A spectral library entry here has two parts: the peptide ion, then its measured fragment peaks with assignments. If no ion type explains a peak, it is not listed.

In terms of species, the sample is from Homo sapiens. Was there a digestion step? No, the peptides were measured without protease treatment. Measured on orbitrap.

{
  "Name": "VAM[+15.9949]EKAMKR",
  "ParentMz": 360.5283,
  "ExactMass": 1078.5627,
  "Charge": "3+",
  "mz_values": [84.0816, 143.1182, 171.1132, 175.1196, 219.0801, 303.2131, 372.7130, 381.7187, 434.2577, 505.2937, 633.3907, 762.4309, 845.4667, 909.4644, 916.5035, 963.4797, 980.5031],
  "intensity_values": [5, 11, 6, 12, 4, 3, 5, 5, 6, 19, 16, 16, 23, 33, 74, 6, 100],
  "label": ["imm. K-NH3", "a2", "b2", "y1", "int(AM[+15.9949])", "y2", "y6-H2O++", "y6++", "y3", "y4", "y5", "y6", "y7-CH4SO", "y7", "y8-CH4SO", "y8-NH3", "y8"]
}
Confidence: 99%

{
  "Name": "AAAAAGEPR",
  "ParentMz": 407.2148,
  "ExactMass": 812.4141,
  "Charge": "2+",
  "mz_values": [70.0661, 84.0456, 112.0873, 115.0872, 143.0820, 175.1196, 214.1187, 257.1599, 265.1408, 285.1562, 384.1902, 401.2148, 441.2099, 458.2361, 529.2731, 600.3102, 671.3474],
  "intensity_values": [28, 7, 5, 54, 100, 25, 53, 7, 6, 21, 3, 14, 4, 67, 90, 84, 61],
  "label": ["imm. P", "imm. E-H2O", "imm. R-NH3", "a2", "b2", "y1", "b3", "a4", "y5++", "b4", "y3-NH3", "y3", "y4-NH3", "y4", "y5", "y6", "y7"]
}
Confidence: 99%

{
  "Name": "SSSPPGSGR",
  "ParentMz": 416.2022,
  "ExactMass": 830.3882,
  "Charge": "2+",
  "mz_values": [60.0447, 70.0663, 127.0870, 147.0768, 155.0820, 157.0608, 157.0974, 167.0819, 175.0718, 175.1194, 185.0923, 244.0932, 329.1674, 376.1945, 473.2476, 570.2997, 639.3218, 657.3325],
  "intensity_values": [8, 25, 8, 6, 5, 7, 8, 4, 4, 4, 7, 6, 2, 7, 72, 100, 20, 9],
  "label": ["a1", "imm. P", "int(PG-CO)", "a2", "int(PG)", "b2-H2O", "int(SP-CO)", "int(SP-H2O)", "b2", "y1", "int(SP)", "b3-H2O", "y7++", "y4", "y5", "y6", "y7-H2O", "y7"]
}
Confidence: 99%